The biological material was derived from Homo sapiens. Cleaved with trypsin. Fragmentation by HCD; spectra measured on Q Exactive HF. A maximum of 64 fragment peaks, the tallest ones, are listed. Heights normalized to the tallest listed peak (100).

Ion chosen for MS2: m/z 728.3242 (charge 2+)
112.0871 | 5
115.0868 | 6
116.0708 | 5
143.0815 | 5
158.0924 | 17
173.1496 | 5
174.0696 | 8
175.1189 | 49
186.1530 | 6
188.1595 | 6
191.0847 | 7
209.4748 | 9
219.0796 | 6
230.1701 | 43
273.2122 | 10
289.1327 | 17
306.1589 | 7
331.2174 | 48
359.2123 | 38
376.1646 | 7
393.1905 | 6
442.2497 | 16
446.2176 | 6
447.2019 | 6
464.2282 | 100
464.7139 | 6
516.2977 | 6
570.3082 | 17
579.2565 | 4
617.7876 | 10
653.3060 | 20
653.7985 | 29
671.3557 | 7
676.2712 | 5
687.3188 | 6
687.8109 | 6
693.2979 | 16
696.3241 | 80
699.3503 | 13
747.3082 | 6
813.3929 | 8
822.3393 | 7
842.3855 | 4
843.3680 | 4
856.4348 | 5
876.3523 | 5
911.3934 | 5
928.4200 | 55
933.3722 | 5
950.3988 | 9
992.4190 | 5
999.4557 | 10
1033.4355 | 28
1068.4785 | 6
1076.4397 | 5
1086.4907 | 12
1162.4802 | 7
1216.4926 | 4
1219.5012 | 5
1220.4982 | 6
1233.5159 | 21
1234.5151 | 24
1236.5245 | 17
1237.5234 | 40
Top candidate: [TMT6plex]-EM[Oxidation]QENDASMR (confident)
Chemical formula: C53[13C]4H95N16[15N]O23S2; Monoisotopic mass: 1454.6333 Da; Intensity explained: 66%; Bond coverage: 9 of 9; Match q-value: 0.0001; Organism: Homo sapiens; Neutral mass: 1454.634 Da; Stretches of unproven order: none
Fragment ions:
R-NH3 immonium	112.0871
y1-NH3	158.0924
y1	175.1189
cleaved tag	230.1701
y2-NH3	289.1327
y2	306.1589
a1	331.2174
b1	359.2123
y3-NH3	376.1646
y3	393.1905
b2-CH4SO	442.2497
y4-H2O	446.2176
y4-NH3	447.2019
y4	464.2282
b3-CH4SO	570.3082
y5	579.2565
y6-NH3	676.2712
y6	693.2979
p-CH4SO^2+	696.3241
b4-CH4SO	699.3503
b5-CH4SO	813.3929
y7	822.3393
b6-CH4SO	928.4200
y8-NH3	933.3722
y8	950.3988
b6	992.4190
b7-CH4SO	999.4557
y9-CH4SO	1033.4355
b8-CH4SO	1086.4907